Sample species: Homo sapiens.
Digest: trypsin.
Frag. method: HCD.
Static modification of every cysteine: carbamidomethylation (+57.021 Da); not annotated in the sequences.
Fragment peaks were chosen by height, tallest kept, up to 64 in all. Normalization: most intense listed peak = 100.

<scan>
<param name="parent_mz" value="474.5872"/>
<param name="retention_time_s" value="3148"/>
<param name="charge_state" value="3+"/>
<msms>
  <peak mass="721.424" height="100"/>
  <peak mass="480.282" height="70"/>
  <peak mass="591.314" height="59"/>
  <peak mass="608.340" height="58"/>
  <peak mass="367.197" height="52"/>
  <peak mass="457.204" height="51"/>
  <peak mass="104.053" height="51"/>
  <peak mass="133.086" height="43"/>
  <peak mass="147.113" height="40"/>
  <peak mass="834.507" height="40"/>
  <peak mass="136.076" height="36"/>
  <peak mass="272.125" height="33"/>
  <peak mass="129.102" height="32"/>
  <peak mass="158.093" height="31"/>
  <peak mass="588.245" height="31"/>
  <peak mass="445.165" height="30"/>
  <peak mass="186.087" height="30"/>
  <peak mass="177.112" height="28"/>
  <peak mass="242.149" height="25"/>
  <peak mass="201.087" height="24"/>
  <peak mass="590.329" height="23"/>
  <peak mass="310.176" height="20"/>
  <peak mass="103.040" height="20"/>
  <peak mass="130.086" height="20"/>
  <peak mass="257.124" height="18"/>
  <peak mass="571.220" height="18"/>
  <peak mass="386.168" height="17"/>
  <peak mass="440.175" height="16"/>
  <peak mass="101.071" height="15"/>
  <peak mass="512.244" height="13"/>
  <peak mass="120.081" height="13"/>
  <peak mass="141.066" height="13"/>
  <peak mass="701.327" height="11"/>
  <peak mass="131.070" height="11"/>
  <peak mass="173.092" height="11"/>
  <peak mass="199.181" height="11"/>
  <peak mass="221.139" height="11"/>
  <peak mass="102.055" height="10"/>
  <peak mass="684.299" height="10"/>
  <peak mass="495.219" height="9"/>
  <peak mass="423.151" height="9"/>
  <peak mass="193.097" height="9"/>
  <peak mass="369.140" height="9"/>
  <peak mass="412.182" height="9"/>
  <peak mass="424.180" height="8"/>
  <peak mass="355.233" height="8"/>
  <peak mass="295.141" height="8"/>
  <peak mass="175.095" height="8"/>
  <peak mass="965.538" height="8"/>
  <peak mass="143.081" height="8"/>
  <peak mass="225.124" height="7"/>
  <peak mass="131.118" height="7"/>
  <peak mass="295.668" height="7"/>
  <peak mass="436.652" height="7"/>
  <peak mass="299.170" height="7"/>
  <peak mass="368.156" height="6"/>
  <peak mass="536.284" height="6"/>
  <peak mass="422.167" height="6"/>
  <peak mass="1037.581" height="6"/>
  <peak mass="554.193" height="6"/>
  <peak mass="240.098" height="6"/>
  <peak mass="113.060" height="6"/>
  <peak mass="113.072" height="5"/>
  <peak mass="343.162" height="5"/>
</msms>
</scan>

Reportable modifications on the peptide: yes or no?
No modification to report.

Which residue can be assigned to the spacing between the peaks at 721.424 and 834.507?
The distance between the peaks is 113.083, which fits the residue mass of leucine or isoleucine (L/I), 113.084.

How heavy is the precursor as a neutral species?
Neutral mass: 1420.740 Da; formula: (m/z − 1.00728) × 3.

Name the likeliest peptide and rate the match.
* NAAEAMLLQLGYK, probability 0.99

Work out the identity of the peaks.
imm. Q 101.071
imm. E 102.055
imm. M 104.053
y1-H2O 129.102
y1-NH3 130.086
imm. Y 136.076
AA internal 143.081
y1 147.113
a2 158.093
AE-CO internal 173.092
b2 186.087
AE internal 201.087
b3-NH3 240.098
LQ internal 242.149
b3 257.124
AAE internal 272.125
QLG internal 299.170
y2 310.176
AAEA internal 343.162
LLQ internal 355.233
y3 367.197
b4-H2O 368.156
b4-NH3 369.140
b4 386.168
b5-NH3 440.175
b5 457.204
y4 480.282
b6-NH3 571.220
b6 588.245
y5-NH3 591.314
y5 608.340
b7-NH3 684.299
b7 701.327
y6 721.424
y7 834.507

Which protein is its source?
Double-stranded RNA-binding protein Staufen homolog 2 (STAU2, Q9NUL3), residues 364 to 376.

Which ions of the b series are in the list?
b2, b3, b4, b5, b6 and b7.

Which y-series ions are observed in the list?
y1, y2, y3, y4, y5, y6 and y7.

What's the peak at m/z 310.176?
The peak at m/z 310.176 belongs to y2, i.e. the last 2 residues (YK), charge 1+.